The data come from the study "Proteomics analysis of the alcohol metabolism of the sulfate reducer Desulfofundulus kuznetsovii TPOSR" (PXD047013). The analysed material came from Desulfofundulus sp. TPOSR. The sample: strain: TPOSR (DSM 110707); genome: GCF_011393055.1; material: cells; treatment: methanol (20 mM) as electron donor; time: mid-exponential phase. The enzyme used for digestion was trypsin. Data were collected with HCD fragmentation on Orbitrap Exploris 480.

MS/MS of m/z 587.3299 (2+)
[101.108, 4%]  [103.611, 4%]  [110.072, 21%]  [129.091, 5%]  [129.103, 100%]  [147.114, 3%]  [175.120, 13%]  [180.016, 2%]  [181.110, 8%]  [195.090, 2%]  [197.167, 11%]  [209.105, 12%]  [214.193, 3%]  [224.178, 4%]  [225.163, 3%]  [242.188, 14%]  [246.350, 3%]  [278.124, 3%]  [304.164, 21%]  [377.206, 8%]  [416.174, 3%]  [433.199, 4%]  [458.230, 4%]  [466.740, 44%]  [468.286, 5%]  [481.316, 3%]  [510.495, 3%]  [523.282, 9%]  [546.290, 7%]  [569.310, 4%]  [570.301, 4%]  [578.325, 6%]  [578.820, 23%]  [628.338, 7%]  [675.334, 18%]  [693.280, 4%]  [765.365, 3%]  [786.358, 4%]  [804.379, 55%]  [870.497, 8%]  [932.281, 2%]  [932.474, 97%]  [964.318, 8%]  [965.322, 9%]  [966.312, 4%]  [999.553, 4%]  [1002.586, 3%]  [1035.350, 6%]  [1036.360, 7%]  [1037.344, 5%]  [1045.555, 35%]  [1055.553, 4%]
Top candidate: KIKEELEER (prob. 99%)
Mods: none | Intensity explained: 58% | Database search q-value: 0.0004 | Protein match: precorrin-2 dehydrogenase (SAMN02745219_03065, A0A1M6L6T5) | Position in protein: 139-147
Explained peaks: 175.12 -> y1, 304.16 -> y2, 546.29 -> y4, 675.33 -> y5, 804.38 -> y6, 932.47 -> y7, 466.74 -> y7²⁺, 1045.56 -> y8, 523.28 -> y8²⁺, 242.19 -> b2, 870.50 -> b7, 458.23 -> y7-NH3²⁺, 224.18 -> b2-H2O, 225.16 -> b2-NH3, 481.32 -> b4-H2O, 101.11 -> a1, 214.19 -> a2, 578.33 -> prec-H2O²⁺, 578.82 -> prec-NH3²⁺